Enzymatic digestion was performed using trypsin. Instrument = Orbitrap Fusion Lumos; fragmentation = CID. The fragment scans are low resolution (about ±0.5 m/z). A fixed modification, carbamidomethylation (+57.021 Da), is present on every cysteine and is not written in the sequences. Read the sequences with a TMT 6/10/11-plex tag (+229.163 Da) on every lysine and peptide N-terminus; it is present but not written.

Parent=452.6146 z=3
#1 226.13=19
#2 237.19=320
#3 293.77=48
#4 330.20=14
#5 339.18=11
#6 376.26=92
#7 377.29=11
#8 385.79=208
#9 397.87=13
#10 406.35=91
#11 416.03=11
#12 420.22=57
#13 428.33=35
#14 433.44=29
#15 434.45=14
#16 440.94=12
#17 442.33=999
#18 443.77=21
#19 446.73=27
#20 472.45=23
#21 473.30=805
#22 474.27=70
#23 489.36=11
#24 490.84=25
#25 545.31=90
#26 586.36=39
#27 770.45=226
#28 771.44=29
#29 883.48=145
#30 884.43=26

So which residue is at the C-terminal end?
That is lysine (K).

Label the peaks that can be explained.
376.26 -> y1 +K, 473.30 -> y2 +P, 237.19 -> y2^2, 586.36 -> y3 +L, 293.77 -> y3^2, 406.35 -> y5^2 +PQ, 545.31 -> b3 +DSL, 770.45 -> b5 +PQ, 385.79 -> b5^2, 883.48 -> b6 +L, 442.33 -> b6^2, 490.84 -> b7^2 +P, 433.44 -> b6-18^2, 446.73 -> parent-18^3, 377.29 -> y1 isotope, 474.27 -> y2 isotope, 771.44 -> b5 isotope, 884.43 -> b6 isotope

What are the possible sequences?
1) DSLPQLPK (confidence 99%)